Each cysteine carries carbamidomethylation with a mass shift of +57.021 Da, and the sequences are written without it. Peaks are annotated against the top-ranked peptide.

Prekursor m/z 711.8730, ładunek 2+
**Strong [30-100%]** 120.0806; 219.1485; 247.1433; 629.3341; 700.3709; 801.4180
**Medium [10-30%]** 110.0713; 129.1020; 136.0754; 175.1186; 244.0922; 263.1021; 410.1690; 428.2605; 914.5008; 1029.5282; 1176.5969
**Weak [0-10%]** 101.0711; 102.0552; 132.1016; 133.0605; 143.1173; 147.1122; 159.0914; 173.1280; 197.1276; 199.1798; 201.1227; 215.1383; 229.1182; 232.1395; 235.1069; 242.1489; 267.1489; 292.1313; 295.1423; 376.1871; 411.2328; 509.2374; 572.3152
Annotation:
120.0806 imm F
175.1186 y1
197.1276 internal PV
201.1227 internal DL-CO
215.1383 internal LT
219.1485 a2
229.1182 internal DL
232.1395 y2
235.1069 internal FD-CO
247.1433 b2
263.1021 internal FD
267.1489 internal FF-CO
295.1423 internal FF
376.1871 internal FDL
410.1690 internal FFD
411.2328 y4-NH3
428.2605 y4
509.2374 b4
572.3152 y6
629.3341 y7
700.3709 y8
801.4180 y9
914.5008 y10
1029.5282 y11
1176.5969 y12
Best match: VFFDLTAGGSPVGR
P(correct): 0.99
PTMs: none; Formula: C65H99N17O19; Calculated mass: 1421.7303 Da; Mass error: +0.8 ppm; Species: Danio rerio; Order not shown by the fragments: V1-F2, G9-S10, P11-V12

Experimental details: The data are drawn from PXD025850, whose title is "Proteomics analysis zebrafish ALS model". The sample derives from Danio rerio. Sample conditions: material: whole larvae; time: 6 days post fertilization. Cleavage enzyme: trypsin. Measurements were performed with Q Exactive as the instrument.